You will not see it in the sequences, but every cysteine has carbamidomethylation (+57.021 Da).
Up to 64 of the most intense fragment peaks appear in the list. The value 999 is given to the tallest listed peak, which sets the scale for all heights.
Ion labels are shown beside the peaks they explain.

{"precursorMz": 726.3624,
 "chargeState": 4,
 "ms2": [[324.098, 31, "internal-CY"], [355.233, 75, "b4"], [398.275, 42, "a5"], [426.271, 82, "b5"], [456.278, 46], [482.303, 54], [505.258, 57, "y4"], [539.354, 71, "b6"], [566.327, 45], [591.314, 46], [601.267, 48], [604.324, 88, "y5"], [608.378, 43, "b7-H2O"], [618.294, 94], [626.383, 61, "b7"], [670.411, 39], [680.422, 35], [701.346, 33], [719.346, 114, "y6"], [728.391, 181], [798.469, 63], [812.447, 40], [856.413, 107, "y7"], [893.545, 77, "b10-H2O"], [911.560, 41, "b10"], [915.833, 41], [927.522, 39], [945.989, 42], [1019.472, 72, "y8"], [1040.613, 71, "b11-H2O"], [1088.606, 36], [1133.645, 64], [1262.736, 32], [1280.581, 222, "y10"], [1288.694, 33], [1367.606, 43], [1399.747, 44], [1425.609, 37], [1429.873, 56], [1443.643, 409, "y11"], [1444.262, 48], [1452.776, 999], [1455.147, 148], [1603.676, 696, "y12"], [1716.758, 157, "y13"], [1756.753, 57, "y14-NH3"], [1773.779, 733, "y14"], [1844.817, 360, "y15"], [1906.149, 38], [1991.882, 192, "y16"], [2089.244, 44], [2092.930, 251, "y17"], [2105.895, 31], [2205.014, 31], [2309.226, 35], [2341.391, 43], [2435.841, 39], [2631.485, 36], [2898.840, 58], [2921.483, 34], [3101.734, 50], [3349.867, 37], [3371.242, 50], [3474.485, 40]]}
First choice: AGLLALSALTFAGLCYFNYHDVGICR
P(correct): 99%
Next best: none
Modifications: only the fixed ones | Calculated mass: 2901.4306 Da | Mass error: -3.5 ppm | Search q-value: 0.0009 | Protein: Succinate dehydrogenase [ubiquinone] cytochrome b small subunit, mitochondrial (Sdhd, Q9CXV1) | Location: 126-151 | Observed mass: 2901.420 Da | Residues whose order the peaks leave open: A1-L4, A8-L9, F17-N18, G23-R26

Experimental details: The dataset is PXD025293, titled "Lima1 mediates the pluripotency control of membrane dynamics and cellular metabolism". Species sampled: Mus musculus. Conditions of this sample: treatment: proximity-dependent biotinylation of Lima1 interactors; extract: anti-biotin antibody enrichment of biotinylated peptides. Protease used: trypsin. For these measurements the instrument was timsTOF Pro. Peaks come from MaxQuant's processed lists, in which most multiply charged fragments are given as 1+.